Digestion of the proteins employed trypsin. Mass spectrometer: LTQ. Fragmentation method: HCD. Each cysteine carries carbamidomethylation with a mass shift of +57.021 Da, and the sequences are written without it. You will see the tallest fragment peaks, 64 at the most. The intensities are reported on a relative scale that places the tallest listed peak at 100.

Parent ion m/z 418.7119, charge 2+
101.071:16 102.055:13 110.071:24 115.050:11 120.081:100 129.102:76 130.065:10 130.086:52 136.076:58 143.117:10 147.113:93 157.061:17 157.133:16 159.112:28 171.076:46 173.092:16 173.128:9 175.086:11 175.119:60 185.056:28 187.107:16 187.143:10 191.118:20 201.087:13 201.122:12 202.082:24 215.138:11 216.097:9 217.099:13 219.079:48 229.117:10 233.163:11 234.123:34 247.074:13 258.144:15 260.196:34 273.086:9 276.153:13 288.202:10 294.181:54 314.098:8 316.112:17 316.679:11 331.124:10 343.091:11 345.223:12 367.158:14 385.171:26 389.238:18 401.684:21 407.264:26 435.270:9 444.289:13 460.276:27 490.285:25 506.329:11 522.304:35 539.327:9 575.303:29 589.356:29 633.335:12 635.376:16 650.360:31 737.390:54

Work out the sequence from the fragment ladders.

The uncharged mass of the precursor at m/z 418.7119 (2+) is 835.409 Da.

Series: y; read from: C-terminus; start: water plus a proton (19.018):
y1 147.113: +128.095 = K
y2 260.196: +113.083 = L/I
y3 389.238: +129.042 = E
y4 460.276: +71.038 = A
y5 575.303: +115.027 = D
From the end of the y ladder to the whole peptide (MH+): 261.11 = a gap consistent with F + N

So far the sequence reads <261.11>DAELK, with masses in place of the unread parts. L is written for L/I.

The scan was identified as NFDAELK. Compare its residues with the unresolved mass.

Gap 261.11 -> NF (261.111)
Peptide mass: 835.408 Da (calculated).

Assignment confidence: almost certain
Annotated peaks: Imm-E = 102.055 | Imm-F = 120.081 | y1-H2O = 129.102 | y1-NH3 = 130.086 | y1 = 147.113 | a2 = 234.123 | y2 = 260.196 | internal DAE = 316.112 | y3 = 389.238 | y4 = 460.276 | y5 = 575.303